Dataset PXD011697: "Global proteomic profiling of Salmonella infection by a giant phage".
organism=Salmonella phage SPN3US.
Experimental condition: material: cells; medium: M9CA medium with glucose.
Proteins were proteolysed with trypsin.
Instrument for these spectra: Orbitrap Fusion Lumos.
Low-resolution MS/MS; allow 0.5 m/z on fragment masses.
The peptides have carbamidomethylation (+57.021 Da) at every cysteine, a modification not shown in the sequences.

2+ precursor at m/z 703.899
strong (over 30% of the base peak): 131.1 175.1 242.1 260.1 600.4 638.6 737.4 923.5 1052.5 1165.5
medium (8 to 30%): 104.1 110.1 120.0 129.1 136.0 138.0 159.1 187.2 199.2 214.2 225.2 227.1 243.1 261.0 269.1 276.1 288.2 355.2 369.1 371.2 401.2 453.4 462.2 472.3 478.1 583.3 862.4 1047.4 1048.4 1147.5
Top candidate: LQLEWHQALLR, 99%
Modifications: none
Theoretical neutral mass: 1405.7830 Da
Measured neutral mass: 1405.783 Da
Order not shown by the fragments: L1-Q2
Fragment ions: Imm-H (110.1), Imm-W (159.1), y1 (175.1), a2 (214.2), b2-NH3 (225.2), b2 (242.1), y2 (288.2), b3 (355.2), y6(2+) (369.1), y3 (401.2), y7(2+) (462.2), y4 (472.3), y5-NH3 or y9(2+) (583.3), y5 (600.4), y6 (737.4), y7 (923.5), y8 (1052.5), y9 (1165.5)